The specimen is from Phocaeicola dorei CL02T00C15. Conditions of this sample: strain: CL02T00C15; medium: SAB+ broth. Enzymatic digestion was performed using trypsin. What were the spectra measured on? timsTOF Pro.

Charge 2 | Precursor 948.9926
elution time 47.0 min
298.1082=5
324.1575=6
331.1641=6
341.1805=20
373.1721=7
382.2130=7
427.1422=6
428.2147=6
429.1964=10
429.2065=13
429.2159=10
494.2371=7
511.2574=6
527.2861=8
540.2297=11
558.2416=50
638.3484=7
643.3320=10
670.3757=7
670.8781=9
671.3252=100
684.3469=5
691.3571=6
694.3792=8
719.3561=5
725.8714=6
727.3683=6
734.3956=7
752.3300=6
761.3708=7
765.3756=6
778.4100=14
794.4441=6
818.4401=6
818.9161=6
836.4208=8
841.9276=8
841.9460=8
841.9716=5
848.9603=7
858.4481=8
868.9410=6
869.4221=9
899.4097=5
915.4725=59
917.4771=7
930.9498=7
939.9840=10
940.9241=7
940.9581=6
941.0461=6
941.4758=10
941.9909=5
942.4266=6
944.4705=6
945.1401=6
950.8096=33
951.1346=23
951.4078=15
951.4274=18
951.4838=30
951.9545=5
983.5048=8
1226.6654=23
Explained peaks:
719.3561: y7
915.4725: y9 +PV
1226.6654: y12 +PTI
670.3757: y13²⁺ +L
429.1964: b4
558.2416: b5 +E
671.3252: b6 +L
869.4221: b8 +PT
818.9161: y16-H2O²⁺
540.2297: b5-H2O
643.3320: a6
939.9840: parent-H2O²⁺
670.8781: y13²⁺ M+1
Putative IDs: {"IEADELPTIPVGDSEALK": "90%"}
Mods: none
Mass error: -1.1 ppm
Matched intensity: 41%
Residues whose order the peaks leave open: I1-D4, P7-T8, P10-V11, G12-K18